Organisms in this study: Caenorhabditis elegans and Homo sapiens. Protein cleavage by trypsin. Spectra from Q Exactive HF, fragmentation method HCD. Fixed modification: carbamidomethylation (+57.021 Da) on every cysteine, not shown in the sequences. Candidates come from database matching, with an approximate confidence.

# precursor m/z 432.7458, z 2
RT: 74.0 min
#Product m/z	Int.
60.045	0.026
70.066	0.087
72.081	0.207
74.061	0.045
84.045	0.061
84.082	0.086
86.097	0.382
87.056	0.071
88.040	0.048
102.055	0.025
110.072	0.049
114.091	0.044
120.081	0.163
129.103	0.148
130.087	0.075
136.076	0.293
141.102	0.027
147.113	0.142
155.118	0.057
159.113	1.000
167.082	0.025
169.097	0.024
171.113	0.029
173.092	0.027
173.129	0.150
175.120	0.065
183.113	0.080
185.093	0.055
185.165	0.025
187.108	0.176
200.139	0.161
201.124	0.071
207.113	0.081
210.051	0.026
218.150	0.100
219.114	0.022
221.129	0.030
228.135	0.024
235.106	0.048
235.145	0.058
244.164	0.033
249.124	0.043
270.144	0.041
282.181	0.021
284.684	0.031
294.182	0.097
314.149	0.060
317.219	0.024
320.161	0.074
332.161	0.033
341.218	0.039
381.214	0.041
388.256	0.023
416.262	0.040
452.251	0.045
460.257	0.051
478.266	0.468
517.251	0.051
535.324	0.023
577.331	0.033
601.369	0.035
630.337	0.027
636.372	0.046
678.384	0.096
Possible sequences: {"SVTVPSFK": 0.99}
Elemental formula: C40H65N9O12
Monoisotopic mass: 863.4753 Da
Matched intensity: 62%
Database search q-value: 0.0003
Fragment ions: {"159.11": "a2", "478.27": "y4", "72.08": "imm. V", "187.11": "b2", "120.08": "imm. F", "173.13": "internal VT-CO", "129.10": "y1-H2O", "147.11": "y1", "294.18": "y2", "678.38": "y6", "70.07": "imm. P", "84.08": "imm. K-NH3", "207.11": "internal SF-CO", "183.11": "internal VT-H2O", "130.09": "y1-NH3", "201.12": "internal VT", "314.15": "internal PSF-H2O", "185.09": "internal PS", "460.26": "y4-H2O", "235.11": "internal SF", "74.06": "imm. T", "270.14": "b3-H2O", "381.21": "y3", "332.16": "internal PSF", "577.33": "y5", "60.05": "a1", "167.08": "internal PS-H2O", "169.10": "b2-H2O"}